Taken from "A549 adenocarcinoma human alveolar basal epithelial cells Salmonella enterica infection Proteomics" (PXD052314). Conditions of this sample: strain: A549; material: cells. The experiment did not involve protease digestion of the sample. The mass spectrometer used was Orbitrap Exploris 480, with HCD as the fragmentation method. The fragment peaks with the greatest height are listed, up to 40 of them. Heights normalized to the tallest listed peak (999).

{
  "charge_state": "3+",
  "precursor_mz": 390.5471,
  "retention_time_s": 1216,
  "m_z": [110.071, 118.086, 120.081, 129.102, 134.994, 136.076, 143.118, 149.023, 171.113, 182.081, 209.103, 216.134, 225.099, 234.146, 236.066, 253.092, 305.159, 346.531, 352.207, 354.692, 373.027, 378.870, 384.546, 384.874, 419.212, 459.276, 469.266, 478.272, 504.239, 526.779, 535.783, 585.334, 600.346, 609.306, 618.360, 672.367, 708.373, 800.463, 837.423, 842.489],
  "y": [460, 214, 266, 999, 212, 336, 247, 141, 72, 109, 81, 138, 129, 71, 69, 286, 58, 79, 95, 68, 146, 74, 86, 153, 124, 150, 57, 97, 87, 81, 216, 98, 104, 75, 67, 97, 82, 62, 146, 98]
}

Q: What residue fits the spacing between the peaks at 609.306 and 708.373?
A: The step is 99.067; valine (V) has residue mass 99.068 and matches it.

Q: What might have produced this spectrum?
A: {"DHSRLVESKV": "very high, 99%"}

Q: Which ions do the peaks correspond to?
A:
118.086,y1
459.276,y8 2+
352.207,y9 3+
253.092,b2
609.306,b5
305.159,b5 2+
708.373,b6
354.692,b6 2+
837.423,b7
419.212,b7 2+
526.779,b9 2+
225.099,a2
384.546,prec-H2O 3+
384.874,prec-NH3 3+
110.071,immonium H